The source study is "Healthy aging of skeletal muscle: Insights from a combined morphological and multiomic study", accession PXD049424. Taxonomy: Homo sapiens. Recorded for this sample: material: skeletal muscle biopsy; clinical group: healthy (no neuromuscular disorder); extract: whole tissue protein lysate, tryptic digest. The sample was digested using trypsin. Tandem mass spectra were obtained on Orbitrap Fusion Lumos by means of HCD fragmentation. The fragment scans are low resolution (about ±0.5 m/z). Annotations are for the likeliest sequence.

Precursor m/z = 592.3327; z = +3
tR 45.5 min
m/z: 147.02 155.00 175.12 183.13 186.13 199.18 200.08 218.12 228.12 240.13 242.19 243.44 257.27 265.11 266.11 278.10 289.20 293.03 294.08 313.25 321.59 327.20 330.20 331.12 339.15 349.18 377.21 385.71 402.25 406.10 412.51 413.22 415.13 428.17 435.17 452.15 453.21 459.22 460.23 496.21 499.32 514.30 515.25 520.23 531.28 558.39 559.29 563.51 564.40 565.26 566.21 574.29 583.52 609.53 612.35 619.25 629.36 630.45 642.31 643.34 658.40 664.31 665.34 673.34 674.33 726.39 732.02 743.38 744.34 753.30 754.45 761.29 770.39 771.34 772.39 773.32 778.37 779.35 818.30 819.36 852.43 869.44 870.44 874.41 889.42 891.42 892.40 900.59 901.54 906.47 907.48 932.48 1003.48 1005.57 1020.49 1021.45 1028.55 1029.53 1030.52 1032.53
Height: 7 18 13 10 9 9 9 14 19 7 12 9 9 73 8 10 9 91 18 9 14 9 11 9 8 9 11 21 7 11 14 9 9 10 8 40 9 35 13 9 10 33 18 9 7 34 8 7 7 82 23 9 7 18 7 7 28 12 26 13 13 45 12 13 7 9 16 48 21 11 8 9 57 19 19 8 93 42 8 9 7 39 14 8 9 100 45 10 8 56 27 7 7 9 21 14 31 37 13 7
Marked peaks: y1 at 147.02, b2 at 186.13, y2 at 218.12, b7^2 at 385.71, y4 at 402.25, b4 at 415.13, b8^2 at 435.17, y5 at 459.22, y5 isotope at 460.23, b5-H2O at 496.21, b5 at 514.30, y6 at 558.39, y6 isotope at 559.29, b10^2 at 574.29, b11^2 at 609.53, y7-NH3 at 612.35, y7 at 629.36, y7 isotope at 630.45, b6 at 642.31, b6 isotope at 643.34, y8 at 743.38, y8 isotope at 744.34, b7-NH3 at 753.30, b7 at 770.39, b7 isotope at 771.34, b8-NH3 at 852.43, b8 at 869.44, b8 isotope at 870.44, y9 at 906.47, y9 isotope at 907.48, y10 at 1005.57, b9 at 1032.53
Peptide matches:
  KGQTVQQVYNAVGALAK (99%)
Chemical formula: C78H131N23O24 | Theoretical neutral mass: 1773.9737 Da | Explained intensity: 33% | Cleavages seen: 13 of 16 | Measured neutral mass: 1773.976 Da